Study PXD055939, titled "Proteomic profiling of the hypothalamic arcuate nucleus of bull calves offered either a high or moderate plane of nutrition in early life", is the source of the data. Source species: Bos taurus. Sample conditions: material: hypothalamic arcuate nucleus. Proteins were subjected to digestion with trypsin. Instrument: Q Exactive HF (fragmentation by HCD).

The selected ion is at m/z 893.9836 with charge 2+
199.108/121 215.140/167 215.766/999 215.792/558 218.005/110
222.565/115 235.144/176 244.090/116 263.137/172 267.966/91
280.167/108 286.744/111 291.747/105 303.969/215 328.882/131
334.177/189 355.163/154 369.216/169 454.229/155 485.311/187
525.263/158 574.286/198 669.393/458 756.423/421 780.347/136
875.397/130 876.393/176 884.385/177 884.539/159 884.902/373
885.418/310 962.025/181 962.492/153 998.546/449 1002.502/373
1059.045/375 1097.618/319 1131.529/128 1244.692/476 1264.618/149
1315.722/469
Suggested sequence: SSPTVAFVELSPSPQLK, probability 90%
Modified residues: none; Formula: C81H131N19O26; Calculated mass: 1785.9513 Da; Precursor error: +0.8 ppm; Share of listed intensity explained: 33%; Backbone bonds with an ion: 7 of 16; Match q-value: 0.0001; From protein: LIM and calponin homology domains 1 (LIMCH1, A0A3Q1MRR5); Residues: 1214-1230; Observed mass: 1785.953 Da
Fragment matches:
y11: 1244.692
y12: 1315.722
y6: 669.393
y9: 998.546
y7: 756.423
y10: 1097.618
y4: 485.311
b6-H2O: 525.263
b5-H2O: 454.229
b4-H2O: 355.163